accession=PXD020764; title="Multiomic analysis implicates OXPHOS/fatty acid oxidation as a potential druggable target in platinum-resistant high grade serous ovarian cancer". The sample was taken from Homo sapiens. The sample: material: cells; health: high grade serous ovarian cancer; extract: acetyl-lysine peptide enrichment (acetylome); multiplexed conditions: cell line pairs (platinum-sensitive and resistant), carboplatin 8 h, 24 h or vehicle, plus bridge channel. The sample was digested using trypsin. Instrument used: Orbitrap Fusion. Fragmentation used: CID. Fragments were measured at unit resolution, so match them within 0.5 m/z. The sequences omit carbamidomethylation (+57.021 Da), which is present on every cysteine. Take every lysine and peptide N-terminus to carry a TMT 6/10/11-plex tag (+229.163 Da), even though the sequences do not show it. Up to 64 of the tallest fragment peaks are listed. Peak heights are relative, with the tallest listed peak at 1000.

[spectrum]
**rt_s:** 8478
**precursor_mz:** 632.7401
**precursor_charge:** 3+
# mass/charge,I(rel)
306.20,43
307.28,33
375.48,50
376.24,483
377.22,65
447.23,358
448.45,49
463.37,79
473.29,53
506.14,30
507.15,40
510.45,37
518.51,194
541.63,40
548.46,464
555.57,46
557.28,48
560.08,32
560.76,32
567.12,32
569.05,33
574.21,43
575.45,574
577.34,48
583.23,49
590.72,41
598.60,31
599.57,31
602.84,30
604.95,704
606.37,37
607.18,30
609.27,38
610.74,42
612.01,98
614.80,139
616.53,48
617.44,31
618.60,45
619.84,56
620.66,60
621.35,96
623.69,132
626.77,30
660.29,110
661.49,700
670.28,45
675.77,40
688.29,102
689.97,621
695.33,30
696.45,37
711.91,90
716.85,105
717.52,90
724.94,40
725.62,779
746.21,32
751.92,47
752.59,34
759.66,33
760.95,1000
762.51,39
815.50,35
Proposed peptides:
- LAIQLGAQALLGAAK: 90%
Mods: only the fixed ones
Calculated monoisotopic mass: 1895.1974 Da
Precursor mass error: +0.6 ppm
Explained intensity: 71%
Cleavages seen: 7 of 14
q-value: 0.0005
Protein's organism: Homo sapiens
Order not fixed by the main ion series: L1-Q4, L5-A9
Fragment ions: 760.95 -> b14^2+ | 725.62 -> b13^2+ | 604.95 -> b10^2+ | 661.49 -> b11^2+ | 689.97 -> b12^2+ | 575.45 -> y4 | 376.24 -> y1 | 548.46 -> b9^2+ | 447.23 -> y2 | 518.51 -> y3 | 688.29 -> y5 | 621.35 -> y11^2+ | 377.22 -> y1 iso1